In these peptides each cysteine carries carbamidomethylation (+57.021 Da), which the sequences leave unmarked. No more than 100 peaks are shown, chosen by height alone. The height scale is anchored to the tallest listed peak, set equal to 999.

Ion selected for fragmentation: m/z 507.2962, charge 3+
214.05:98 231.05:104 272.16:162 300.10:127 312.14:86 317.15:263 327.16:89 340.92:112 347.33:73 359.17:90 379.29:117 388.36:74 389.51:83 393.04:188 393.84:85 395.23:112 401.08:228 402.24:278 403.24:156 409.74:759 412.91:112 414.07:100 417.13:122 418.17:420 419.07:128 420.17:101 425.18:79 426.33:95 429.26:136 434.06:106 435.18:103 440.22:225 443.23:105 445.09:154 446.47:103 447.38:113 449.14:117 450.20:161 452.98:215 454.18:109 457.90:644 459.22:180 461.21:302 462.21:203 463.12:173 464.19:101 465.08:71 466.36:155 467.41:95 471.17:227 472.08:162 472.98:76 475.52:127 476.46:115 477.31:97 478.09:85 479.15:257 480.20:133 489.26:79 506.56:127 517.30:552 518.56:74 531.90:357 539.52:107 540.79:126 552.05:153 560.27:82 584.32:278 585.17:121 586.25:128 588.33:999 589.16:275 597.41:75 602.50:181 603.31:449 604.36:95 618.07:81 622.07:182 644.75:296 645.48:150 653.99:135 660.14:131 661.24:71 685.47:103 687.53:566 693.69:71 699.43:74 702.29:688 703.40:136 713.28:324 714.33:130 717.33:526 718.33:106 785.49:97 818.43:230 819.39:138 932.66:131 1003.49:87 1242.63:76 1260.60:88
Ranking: {"VNLLYVTEAVTGIK": "99%"}
PTMs: none; Elemental formula: C70H118N16O21; Calculated monoisotopic mass: 1518.8657 Da; Precursor mass error: +0.7 ppm; Matched intensity: 52%; From protein: Succinyl-CoA synthetase beta chain (TCDM_04788, V5B0B5); Taxon: Trypanosoma cruzi; Measured neutral mass: 1518.867 Da
Assignments: y6 = 588.33; y8 2+ = 409.74; b6 = 702.29; b8-H2O 2+ = 457.90; b13 2+ = 687.53; y5 = 517.30; y7 = 717.33; b5 = 603.31; y4 = 418.17; y10-H2O 2+ = 531.90; b7 2+ = 402.24; y6 iso1 = 589.16; y3 = 317.15; y8 = 818.43; b4 = 440.22; b11 2+ = 602.50; y9 2+ = 459.22; y8 iso1 = 819.39; b6 iso1 = 703.40; y12 2+ = 653.99; y4 iso1 = 419.07; b5-NH3 = 586.25; y3-NH3 = 300.10; y10 2+ = 540.79; y7 iso1 = 718.33; b2 = 214.05; b5 iso1 = 604.36; y7 2+ = 359.17; b3 = 327.16; b12 = 1260.60; b9 = 1003.49; b12-H2O = 1242.63; y11 2+ = 597.41; y7-H2O = 699.43

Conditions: Source species: Trypanosoma cruzi Dm28c. The sample: strain: Dm28c; genotype: wild type. Proteolytic enzyme: trypsin. Acquisition was done on LTQ Orbitrap XL ETD. MS2 resolution: low (0.5 m/z tolerance).